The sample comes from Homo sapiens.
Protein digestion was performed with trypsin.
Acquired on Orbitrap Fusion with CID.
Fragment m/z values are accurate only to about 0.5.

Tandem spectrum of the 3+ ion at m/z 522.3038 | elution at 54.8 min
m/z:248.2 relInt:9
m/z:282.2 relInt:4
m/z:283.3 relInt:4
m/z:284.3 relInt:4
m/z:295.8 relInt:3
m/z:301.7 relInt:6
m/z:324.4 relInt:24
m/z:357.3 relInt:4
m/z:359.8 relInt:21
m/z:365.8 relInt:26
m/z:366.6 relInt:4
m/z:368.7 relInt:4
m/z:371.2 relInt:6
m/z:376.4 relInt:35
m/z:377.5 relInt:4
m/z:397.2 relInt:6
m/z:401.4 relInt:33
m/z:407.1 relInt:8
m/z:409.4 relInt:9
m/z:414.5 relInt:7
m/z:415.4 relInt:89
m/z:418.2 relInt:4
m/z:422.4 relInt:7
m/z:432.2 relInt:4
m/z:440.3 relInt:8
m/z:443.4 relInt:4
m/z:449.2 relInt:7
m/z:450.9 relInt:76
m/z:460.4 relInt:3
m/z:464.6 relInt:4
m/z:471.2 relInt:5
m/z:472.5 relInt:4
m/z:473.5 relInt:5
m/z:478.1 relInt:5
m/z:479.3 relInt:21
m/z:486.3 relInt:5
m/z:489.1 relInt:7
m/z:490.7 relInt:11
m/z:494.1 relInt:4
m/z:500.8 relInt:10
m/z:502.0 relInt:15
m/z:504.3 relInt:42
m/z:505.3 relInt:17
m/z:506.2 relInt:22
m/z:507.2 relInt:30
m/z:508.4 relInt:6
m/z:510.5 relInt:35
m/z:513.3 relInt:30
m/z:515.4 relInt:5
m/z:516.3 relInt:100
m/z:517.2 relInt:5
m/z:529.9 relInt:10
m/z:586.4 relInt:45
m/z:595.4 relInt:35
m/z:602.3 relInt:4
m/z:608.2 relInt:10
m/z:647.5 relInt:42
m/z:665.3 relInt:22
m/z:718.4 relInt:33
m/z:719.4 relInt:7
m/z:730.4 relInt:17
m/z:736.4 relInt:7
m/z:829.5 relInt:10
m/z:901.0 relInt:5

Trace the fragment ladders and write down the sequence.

Neutral mass 1563.890 Da (precursor m/z 522.3038, 3+).

y fragments, read from the C-terminus, starting with one water and one proton (19.018):
y1 376.4: +357.4 = K(+229.16)
y2 507.2: +130.8 = M
y4 665.3: +158.1 = a gap that fits A + S, or G + T (order open)
y5 736.4: +71.1 = A
From: last y ion; to: whole peptide (MH+); difference: 828.5 = a gap of unknown composition

b ladder from the N-terminus, baseline proton = 1.007:
b2 432.2: +431.2 = a gap that fits A + M, or D + S, or T + T, after taking off the terminal +229.16 (order open)
b? 602.3: +170.1 = a gap that fits A + V, or G + L/I (order open)
b? 730.4: +128.1 = Q
b? 829.5: +99.1 = V

The steps fix [431.2][170.1]QVA[158.1]MK[TMT6plex], where a mass stands for residues that they leave open.

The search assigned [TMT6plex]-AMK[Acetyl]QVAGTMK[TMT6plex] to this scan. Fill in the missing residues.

[TMT6plex]-AM accounts for the 431.2 gap (calc. 431.241).
K[Acetyl] accounts for the 170.1 gap (calc. 170.106).
GT accounts for the 158.1 gap (calc. 158.069).
The whole peptide comes to 1563.888 Da, against 1563.890 measured.

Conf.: near certain, 99%
Annotation: 359.8 y5-H2O²⁺; 365.8 b4²⁺; 368.7 y5²⁺; 376.4 y1; 377.5 y1 iso1; 409.4 y6-H2O²⁺; 415.4 b5²⁺; 418.2 y6²⁺; 432.2 b2; 450.9 b6²⁺; 479.3 b7²⁺; 507.2 y2; 508.4 y2 iso1; 516.3 precursor-H2O³⁺; 529.9 b8²⁺; 586.4 b9-H2O²⁺; 595.4 b9²⁺; 602.3 b3; 665.3 y4; 730.4 b4; 736.4 y5; 829.5 b5